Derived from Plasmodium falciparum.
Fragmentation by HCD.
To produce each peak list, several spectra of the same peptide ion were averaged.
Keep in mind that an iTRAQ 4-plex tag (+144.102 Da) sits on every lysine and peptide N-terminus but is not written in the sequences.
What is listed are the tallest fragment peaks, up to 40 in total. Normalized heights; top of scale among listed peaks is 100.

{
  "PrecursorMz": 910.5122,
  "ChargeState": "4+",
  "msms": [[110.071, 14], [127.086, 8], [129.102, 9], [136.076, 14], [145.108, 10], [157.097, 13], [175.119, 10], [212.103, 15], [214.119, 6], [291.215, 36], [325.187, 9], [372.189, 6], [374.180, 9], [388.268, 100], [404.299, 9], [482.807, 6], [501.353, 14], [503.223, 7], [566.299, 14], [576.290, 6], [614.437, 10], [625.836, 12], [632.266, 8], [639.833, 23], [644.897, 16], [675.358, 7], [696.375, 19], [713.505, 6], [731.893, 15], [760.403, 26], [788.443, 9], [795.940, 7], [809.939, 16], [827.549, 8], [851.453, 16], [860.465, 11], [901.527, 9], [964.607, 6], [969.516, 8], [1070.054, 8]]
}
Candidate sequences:
1. NDEELNKFLAGVTFASGGVLPNIHNVLLPK | 99%
Modifications: only the fixed ones | Calculated mass: 3638.0197 Da | Intensity explained: 85% | Backbone bonds with an ion: 20 of 29 | Order taken from the database: N1-D2, L5-K7, F14-A15, S16-G18, V19-L20, P21-I23
Fragment annotation: 110.071 (immonium H), 129.102 (int(GV-CO)), 145.108 (tag ion), 157.097 (int(GV)), 212.103 (int(PN)), 214.119 (int(NV)), 291.215 (y1+), 325.187 (int(LPN)), 374.180 (b2+), 388.268 (y2+), 482.807 (y7++), 501.353 (y3+), 503.223 (b3+), 566.299 (b7++), 576.290 (int(PNIHN)), 614.437 (y4+), 632.266 (b4+), 639.833 (b8++), 644.897 (y10++), 675.358 (int(PNIHNV)), 696.375 (b9++), 713.505 (y5+), 731.893 (b10++), 760.403 (b11++), 809.939 (b12++), 827.549 (y6+), 851.453 (b13-H2O++), 860.465 (b13++), 964.607 (y7+), 969.516 (b15++), 1070.054 (b18++)